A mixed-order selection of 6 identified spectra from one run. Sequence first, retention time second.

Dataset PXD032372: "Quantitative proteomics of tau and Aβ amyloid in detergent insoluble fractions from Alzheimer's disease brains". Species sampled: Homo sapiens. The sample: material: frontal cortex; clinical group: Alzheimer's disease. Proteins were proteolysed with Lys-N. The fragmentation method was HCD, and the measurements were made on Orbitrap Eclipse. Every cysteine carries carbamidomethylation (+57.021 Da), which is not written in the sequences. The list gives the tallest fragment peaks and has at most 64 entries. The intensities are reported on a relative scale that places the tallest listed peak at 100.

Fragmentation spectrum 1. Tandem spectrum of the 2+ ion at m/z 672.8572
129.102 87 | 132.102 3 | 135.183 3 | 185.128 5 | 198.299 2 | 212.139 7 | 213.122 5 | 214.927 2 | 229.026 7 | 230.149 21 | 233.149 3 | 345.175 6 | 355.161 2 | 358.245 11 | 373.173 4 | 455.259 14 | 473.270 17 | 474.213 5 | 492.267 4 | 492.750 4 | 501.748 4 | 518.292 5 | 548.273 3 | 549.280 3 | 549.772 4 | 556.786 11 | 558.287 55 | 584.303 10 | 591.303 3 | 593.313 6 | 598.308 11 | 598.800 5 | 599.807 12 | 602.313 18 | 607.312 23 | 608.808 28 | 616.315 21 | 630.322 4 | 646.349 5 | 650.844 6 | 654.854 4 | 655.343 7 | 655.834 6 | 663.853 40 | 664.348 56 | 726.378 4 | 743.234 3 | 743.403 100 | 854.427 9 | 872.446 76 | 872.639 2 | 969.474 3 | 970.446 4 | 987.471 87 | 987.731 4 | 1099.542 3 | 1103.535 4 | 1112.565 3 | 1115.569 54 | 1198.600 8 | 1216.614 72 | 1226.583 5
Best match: KTKDEPQRETL (confidence 99%)
Explained peaks:
129.102 87 = n/a | 132.102 3 = y1 | 135.183 3 = n/a | 185.128 5 = n/a | 198.299 2 = n/a | 212.139 7 = b2-H2O | 213.122 5 = b2-NH3 | 214.927 2 = n/a | 229.026 7 = n/a | 230.149 21 = b2 | 233.149 3 = y2 | 345.175 6 = internal TKD | 355.161 2 = internal EPQ | 358.245 11 = b3 | 373.173 4 = internal KDE | 455.259 14 = b4-H2O | 473.270 17 = b4 | 474.213 5 = n/a | 492.267 4 = b8++ | 492.750 4 = n/a | 501.748 4 = n/a | 518.292 5 = y4 | 548.273 3 = b9-NH3++ | 549.280 3 = y9-H2O++ | 549.772 4 = y9-NH3++ | 556.786 11 = b9++ | 558.287 55 = y9++ | 584.303 10 = b5-H2O | 591.303 3 = n/a | 593.313 6 = n/a | 598.308 11 = b10-H2O++ | 598.800 5 = b10-NH3++ | 599.807 12 = y10-H2O++ | 602.313 18 = b5 | 607.312 23 = b10++ | 608.808 28 = y10++ | 616.315 21 = n/a | 630.322 4 = n/a | 646.349 5 = y5 | 650.844 6 = n/a | 654.854 4 = n/a | 655.343 7 = n/a | 655.834 6 = n/a | 663.853 40 = precursor-H2O++ | 664.348 56 = precursor-NH3++ | 726.378 4 = y6-NH3 | 743.234 3 = n/a | 743.403 100 = y6 | 854.427 9 = y7-H2O | 872.446 76 = y7 | 872.639 2 = n/a | 969.474 3 = n/a | 970.446 4 = y8-NH3 | 987.471 87 = y8 | 987.731 4 = n/a | 1099.542 3 = n/a | 1103.535 4 = n/a | 1112.565 3 = b9 | 1115.569 54 = y9 | 1198.600 8 = y10-H2O | 1216.614 72 = y10 | 1226.583 5 = n/a
tR = 18.7 min

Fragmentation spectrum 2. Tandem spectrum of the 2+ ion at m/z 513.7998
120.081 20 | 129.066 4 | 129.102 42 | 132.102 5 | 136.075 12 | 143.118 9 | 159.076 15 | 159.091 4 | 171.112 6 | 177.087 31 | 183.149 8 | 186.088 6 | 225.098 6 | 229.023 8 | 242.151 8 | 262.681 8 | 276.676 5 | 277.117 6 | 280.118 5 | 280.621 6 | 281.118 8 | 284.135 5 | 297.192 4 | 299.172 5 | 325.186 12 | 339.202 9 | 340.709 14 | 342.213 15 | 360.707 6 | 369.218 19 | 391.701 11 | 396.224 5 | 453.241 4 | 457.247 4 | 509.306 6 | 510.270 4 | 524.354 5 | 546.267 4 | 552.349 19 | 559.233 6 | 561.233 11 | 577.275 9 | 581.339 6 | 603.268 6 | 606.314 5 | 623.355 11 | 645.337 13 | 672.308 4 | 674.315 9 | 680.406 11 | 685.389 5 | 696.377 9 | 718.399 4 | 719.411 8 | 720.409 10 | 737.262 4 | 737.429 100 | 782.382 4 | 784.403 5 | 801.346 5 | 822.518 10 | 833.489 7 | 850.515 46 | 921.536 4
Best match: KVNPIQGLAS (confidence 99%)
Explained peaks:
120.081 20 = n/a | 129.066 4 = n/a | 129.102 42 = n/a | 132.102 5 = n/a | 136.075 12 = n/a | 143.118 9 = internal GL-CO | 159.076 15 = y2-H2O | 159.091 4 = n/a | 171.112 6 = internal GL | 177.087 31 = y2 | 183.149 8 = n/a | 186.088 6 = internal QG | 225.098 6 = n/a | 229.023 8 = n/a | 242.151 8 = internal IQ | 262.681 8 = n/a | 276.676 5 = b5++ | 277.117 6 = n/a | 280.118 5 = n/a | 280.621 6 = n/a | 281.118 8 = n/a | 284.135 5 = n/a | 297.192 4 = n/a | 299.172 5 = internal IQG | 325.186 12 = b3-NH3 | 339.202 9 = internal PIQ | 340.709 14 = b6++ | 342.213 15 = b3 | 360.707 6 = b7-NH3++ | 369.218 19 = b7++ | 391.701 11 = n/a | 396.224 5 = internal PIQG | 453.241 4 = internal NPIQ | 457.247 4 = y5-H2O | 509.306 6 = internal PIQGL | 510.270 4 = n/a | 524.354 5 = a5 | 546.267 4 = n/a | 552.349 19 = b5 | 559.233 6 = n/a | 561.233 11 = n/a | 577.275 9 = n/a | 581.339 6 = n/a | 603.268 6 = n/a | 606.314 5 = n/a | 623.355 11 = n/a | 645.337 13 = n/a | 672.308 4 = n/a | 674.315 9 = n/a | 680.406 11 = b6 | 685.389 5 = y7 | 696.377 9 = n/a | 718.399 4 = n/a | 719.411 8 = b7-H2O | 720.409 10 = b7-NH3 | 737.262 4 = n/a | 737.429 100 = b7 | 782.382 4 = n/a | 784.403 5 = n/a | 801.346 5 = n/a | 822.518 10 = a8 | 833.489 7 = b8-NH3 | 850.515 46 = b8 | 921.536 4 = b9
tR = 47.9 min

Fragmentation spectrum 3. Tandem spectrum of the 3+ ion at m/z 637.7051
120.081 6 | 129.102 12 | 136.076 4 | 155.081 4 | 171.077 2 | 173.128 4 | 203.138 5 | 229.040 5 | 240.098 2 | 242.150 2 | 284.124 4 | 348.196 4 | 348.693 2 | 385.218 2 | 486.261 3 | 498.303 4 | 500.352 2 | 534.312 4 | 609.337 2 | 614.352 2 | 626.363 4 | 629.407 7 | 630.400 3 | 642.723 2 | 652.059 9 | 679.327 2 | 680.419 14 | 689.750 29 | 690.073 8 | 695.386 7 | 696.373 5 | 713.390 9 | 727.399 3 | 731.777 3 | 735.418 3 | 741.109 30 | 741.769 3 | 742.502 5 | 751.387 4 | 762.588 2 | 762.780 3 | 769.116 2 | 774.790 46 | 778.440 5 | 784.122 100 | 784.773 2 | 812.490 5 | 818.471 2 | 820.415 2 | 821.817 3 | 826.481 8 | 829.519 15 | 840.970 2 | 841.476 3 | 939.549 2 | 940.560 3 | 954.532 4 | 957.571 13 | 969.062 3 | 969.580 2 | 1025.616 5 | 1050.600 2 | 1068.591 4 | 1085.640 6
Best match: KQQIQSIQQSIERLLV (confidence 99%)
Explained peaks:
120.081 6 = b2-H2O++ | 129.102 12 = n/a | 136.076 4 = n/a | 155.081 4 = n/a | 171.077 2 = n/a | 173.128 4 = n/a | 203.138 5 = n/a | 229.040 5 = n/a | 240.098 2 = n/a | 242.150 2 = n/a | 284.124 4 = n/a | 348.196 4 = b6-H2O++ | 348.693 2 = b6-NH3++ | 385.218 2 = b3 | 486.261 3 = n/a | 498.303 4 = b4 | 500.352 2 = y4 | 534.312 4 = y9-H2O++ | 609.337 2 = b5-NH3 | 614.352 2 = n/a | 626.363 4 = b5 | 629.407 7 = y5 | 630.400 3 = n/a | 642.723 2 = n/a | 652.059 9 = n/a | 679.327 2 = n/a | 680.419 14 = n/a | 689.750 29 = n/a | 690.073 8 = n/a | 695.386 7 = b6-H2O | 696.373 5 = b6-NH3 | 713.390 9 = b6 | 727.399 3 = n/a | 731.777 3 = n/a | 735.418 3 = n/a | 741.109 30 = n/a | 741.769 3 = n/a | 742.502 5 = n/a | 751.387 4 = n/a | 762.588 2 = n/a | 762.780 3 = n/a | 769.116 2 = n/a | 774.790 46 = n/a | 778.440 5 = n/a | 784.122 100 = n/a | 784.773 2 = n/a | 812.490 5 = y7-NH3 | 818.471 2 = n/a | 820.415 2 = n/a | 821.817 3 = n/a | 826.481 8 = b7 | 829.519 15 = y7 | 840.970 2 = b14++ | 841.476 3 = b14++ M+1 | 939.549 2 = y8-H2O | 940.560 3 = y8-NH3 | 954.532 4 = b8 | 957.571 13 = y8 | 969.062 3 = n/a | 969.580 2 = n/a | 1025.616 5 = n/a | 1050.600 2 = n/a | 1068.591 4 = y9-NH3 | 1085.640 6 = y9
tR = 92.1 min

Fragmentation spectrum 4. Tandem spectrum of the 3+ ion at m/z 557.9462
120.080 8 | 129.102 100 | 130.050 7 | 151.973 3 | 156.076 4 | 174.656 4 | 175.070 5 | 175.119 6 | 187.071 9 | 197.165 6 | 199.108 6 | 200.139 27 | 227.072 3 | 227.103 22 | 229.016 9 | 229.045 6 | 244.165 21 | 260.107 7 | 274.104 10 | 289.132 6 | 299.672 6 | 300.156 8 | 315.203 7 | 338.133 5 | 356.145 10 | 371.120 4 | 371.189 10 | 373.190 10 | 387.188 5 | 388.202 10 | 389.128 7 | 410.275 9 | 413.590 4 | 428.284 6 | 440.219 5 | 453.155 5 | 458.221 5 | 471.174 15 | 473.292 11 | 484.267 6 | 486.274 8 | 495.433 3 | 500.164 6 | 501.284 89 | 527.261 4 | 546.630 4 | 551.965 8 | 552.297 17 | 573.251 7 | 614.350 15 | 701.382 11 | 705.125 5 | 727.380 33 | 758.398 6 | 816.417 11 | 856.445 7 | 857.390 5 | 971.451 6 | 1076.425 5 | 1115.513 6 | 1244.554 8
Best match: KCVLPEEDSGELAKP (confidence 99%)
Explained peaks:
120.080 8 = n/a | 129.102 100 = n/a | 130.050 7 = n/a | 151.973 3 = n/a | 156.076 4 = n/a | 174.656 4 = n/a | 175.070 5 = n/a | 175.119 6 = n/a | 187.071 9 = n/a | 197.165 6 = n/a | 199.108 6 = n/a | 200.139 27 = n/a | 227.072 3 = n/a | 227.103 22 = n/a | 229.016 9 = n/a | 229.045 6 = n/a | 244.165 21 = y2 | 260.107 7 = n/a | 274.104 10 = internal SGE | 289.132 6 = b2 | 299.672 6 = b5++ | 300.156 8 = internal GEL | 315.203 7 = y3 | 338.133 5 = internal PEE-H2O | 356.145 10 = internal PEE | 371.120 4 = n/a | 371.189 10 = n/a | 373.190 10 = internal CVL | 387.188 5 = internal SGEL | 388.202 10 = b3 | 389.128 7 = internal EDSG | 410.275 9 = y4-H2O | 413.590 4 = n/a | 428.284 6 = y4 | 440.219 5 = n/a | 453.155 5 = n/a | 458.221 5 = n/a | 471.174 15 = internal PEED | 473.292 11 = a4 | 484.267 6 = n/a | 486.274 8 = n/a | 495.433 3 = n/a | 500.164 6 = n/a | 501.284 89 = b4 | 527.261 4 = n/a | 546.630 4 = n/a | 551.965 8 = n/a | 552.297 17 = n/a | 573.251 7 = n/a | 614.350 15 = y6 | 701.382 11 = y7 | 705.125 5 = n/a | 727.380 33 = b6 | 758.398 6 = n/a | 816.417 11 = y8 | 856.445 7 = n/a | 857.390 5 = n/a | 971.451 6 = b8 | 1076.425 5 = n/a | 1115.513 6 = b10 | 1244.554 8 = b11
tR = 48.0 min

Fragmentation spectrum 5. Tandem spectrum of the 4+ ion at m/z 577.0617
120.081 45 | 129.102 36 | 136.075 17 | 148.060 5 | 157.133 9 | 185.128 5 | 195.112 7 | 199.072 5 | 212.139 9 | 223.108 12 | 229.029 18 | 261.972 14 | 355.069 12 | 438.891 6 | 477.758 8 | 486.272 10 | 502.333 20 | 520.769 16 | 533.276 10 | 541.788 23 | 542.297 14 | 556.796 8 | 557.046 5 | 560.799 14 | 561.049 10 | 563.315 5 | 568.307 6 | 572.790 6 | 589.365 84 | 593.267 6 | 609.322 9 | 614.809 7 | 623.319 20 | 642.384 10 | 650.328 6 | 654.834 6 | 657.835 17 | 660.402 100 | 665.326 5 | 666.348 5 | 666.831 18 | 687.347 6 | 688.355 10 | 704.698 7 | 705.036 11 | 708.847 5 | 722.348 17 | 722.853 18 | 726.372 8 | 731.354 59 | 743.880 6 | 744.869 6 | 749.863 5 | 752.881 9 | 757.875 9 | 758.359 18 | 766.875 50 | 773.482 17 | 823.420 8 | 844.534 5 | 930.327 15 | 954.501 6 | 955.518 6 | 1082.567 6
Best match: KNLNREAQQYSEALASTRIL (confidence 99%)
Explained peaks:
120.081 45 = n/a | 129.102 36 = n/a | 136.075 17 = imm(Y) | 148.060 5 = n/a | 157.133 9 = internal AL-CO | 185.128 5 = internal AL | 195.112 7 = n/a | 199.072 5 = n/a | 212.139 9 = n/a | 223.108 12 = n/a | 229.029 18 = n/a | 261.972 14 = n/a | 355.069 12 = n/a | 438.891 6 = n/a | 477.758 8 = b8++ | 486.272 10 = n/a | 502.333 20 = y4 | 520.769 16 = n/a | 533.276 10 = b9-NH3++ | 541.788 23 = b9++ | 542.297 14 = n/a | 556.796 8 = n/a | 557.046 5 = n/a | 560.799 14 = n/a | 561.049 10 = n/a | 563.315 5 = n/a | 568.307 6 = n/a | 572.790 6 = n/a | 589.365 84 = y5 | 593.267 6 = n/a | 609.322 9 = n/a | 614.809 7 = b10-NH3++ | 623.319 20 = b10++ | 642.384 10 = n/a | 650.328 6 = n/a | 654.834 6 = n/a | 657.835 17 = b11-H2O++ | 660.402 100 = y6 | 665.326 5 = n/a | 666.348 5 = n/a | 666.831 18 = b11++ | 687.347 6 = n/a | 688.355 10 = n/a | 704.698 7 = n/a | 705.036 11 = n/a | 708.847 5 = n/a | 722.348 17 = b12-H2O++ | 722.853 18 = b12-H2O++ M+1 | 726.372 8 = y19+++ | 731.354 59 = b12++ | 743.880 6 = n/a | 744.869 6 = n/a | 749.863 5 = n/a | 752.881 9 = n/a | 757.875 9 = b13-H2O++ | 758.359 18 = b13-NH3++ | 766.875 50 = b13++ | 773.482 17 = y7 | 823.420 8 = b14++ | 844.534 5 = n/a | 930.327 15 = n/a | 954.501 6 = b8 | 955.518 6 = n/a | 1082.567 6 = b9
tR = 67.6 min

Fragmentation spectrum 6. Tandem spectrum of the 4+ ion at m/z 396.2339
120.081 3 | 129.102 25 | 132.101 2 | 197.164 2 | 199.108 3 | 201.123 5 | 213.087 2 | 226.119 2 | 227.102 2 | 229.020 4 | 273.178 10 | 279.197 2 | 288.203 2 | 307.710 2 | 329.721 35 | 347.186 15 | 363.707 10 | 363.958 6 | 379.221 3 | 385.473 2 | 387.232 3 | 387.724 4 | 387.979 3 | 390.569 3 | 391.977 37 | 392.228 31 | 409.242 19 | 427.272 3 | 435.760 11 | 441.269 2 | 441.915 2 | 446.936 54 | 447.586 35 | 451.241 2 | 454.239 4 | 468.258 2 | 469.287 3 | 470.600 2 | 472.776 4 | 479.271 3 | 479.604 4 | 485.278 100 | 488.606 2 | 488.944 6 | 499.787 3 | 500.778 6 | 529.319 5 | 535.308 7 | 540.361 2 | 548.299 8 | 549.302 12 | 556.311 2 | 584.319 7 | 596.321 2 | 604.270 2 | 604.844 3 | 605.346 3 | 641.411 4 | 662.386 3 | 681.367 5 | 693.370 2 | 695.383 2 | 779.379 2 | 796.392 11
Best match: KDLRAQPDTLRRL (confidence 99%)
Explained peaks:
120.081 3 = n/a | 129.102 25 = n/a | 132.101 2 = y1 | 197.164 2 = n/a | 199.108 3 = n/a | 201.123 5 = n/a | 213.087 2 = internal PD | 226.119 2 = b2-H2O | 227.102 2 = b2-NH3 | 229.020 4 = n/a | 273.178 10 = n/a | 279.197 2 = y4++ | 288.203 2 = y2 | 307.710 2 = n/a | 329.721 35 = y5++ | 347.186 15 = n/a | 363.707 10 = n/a | 363.958 6 = n/a | 379.221 3 = n/a | 385.473 2 = n/a | 387.232 3 = y6++ | 387.724 4 = n/a | 387.979 3 = n/a | 390.569 3 = n/a | 391.977 37 = precursor-NH3++++ | 392.228 31 = precursor-NH3++++ M+1 | 409.242 19 = y10+++ | 427.272 3 = y3-NH3 | 435.760 11 = y7++ | 441.269 2 = n/a | 441.915 2 = n/a | 446.936 54 = y11+++ | 447.586 35 = n/a | 451.241 2 = n/a | 454.239 4 = b8-NH3++ | 468.258 2 = n/a | 469.287 3 = internal LRAQ | 470.600 2 = n/a | 472.776 4 = n/a | 479.271 3 = n/a | 479.604 4 = n/a | 485.278 100 = y12+++ | 488.606 2 = n/a | 488.944 6 = n/a | 499.787 3 = y8++ | 500.778 6 = n/a | 529.319 5 = n/a | 535.308 7 = y9++ | 540.361 2 = y4-NH3 | 548.299 8 = n/a | 549.302 12 = n/a | 556.311 2 = n/a | 584.319 7 = n/a | 596.321 2 = n/a | 604.270 2 = n/a | 604.844 3 = y10-NH3++ | 605.346 3 = y10-NH3++ M+1 | 641.411 4 = y5-NH3 | 662.386 3 = n/a | 681.367 5 = n/a | 693.370 2 = n/a | 695.383 2 = b6-NH3 | 779.379 2 = n/a | 796.392 11 = n/a
tR = 32.2 min